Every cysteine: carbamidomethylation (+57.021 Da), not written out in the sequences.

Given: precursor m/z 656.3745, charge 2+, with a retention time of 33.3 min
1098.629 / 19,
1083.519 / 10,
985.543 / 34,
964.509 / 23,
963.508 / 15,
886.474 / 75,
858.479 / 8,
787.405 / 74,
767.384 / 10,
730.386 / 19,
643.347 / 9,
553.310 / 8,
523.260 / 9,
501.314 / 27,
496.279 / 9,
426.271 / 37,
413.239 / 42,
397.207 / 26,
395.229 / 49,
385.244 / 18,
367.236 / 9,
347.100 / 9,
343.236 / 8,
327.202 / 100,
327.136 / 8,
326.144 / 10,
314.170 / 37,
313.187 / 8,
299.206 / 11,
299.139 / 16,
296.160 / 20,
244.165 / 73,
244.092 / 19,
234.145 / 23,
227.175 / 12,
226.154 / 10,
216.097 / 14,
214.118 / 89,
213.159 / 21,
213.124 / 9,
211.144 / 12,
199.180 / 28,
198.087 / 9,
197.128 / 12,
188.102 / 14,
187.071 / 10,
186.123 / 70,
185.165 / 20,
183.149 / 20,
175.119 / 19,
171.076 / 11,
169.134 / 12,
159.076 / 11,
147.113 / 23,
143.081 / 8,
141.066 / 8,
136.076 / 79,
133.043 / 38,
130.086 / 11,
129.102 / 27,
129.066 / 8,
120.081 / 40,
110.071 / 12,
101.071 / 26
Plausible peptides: {"NVLVVGGGDGGVLR": "99%"}
Modifications: none
Calculated mass: 1310.7306 Da
Precursor error: +2.9 ppm
Matched intensity: 37%
Bonds covered: 7 of 13
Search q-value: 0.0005
Explained peaks:
y1 175.119
a2 186.123
b2 214.118
a3 299.206
int. VVGG 313.187
b3 327.202
b4 426.271
y5 501.314
y8 730.386
y9 787.405
y10 886.474
y11 985.543
y12 1098.629

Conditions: The sample was obtained from Arabidopsis thaliana. Sample details: material: anthers; time: flower stage 12-15; genotype: QQS overexpression (35S:QQS-Flag); extract: anti-FLAG immunoprecipitation. The peptides come from proteins digested with trypsin. Mass spectrometer LTQ, fragmentation HCD.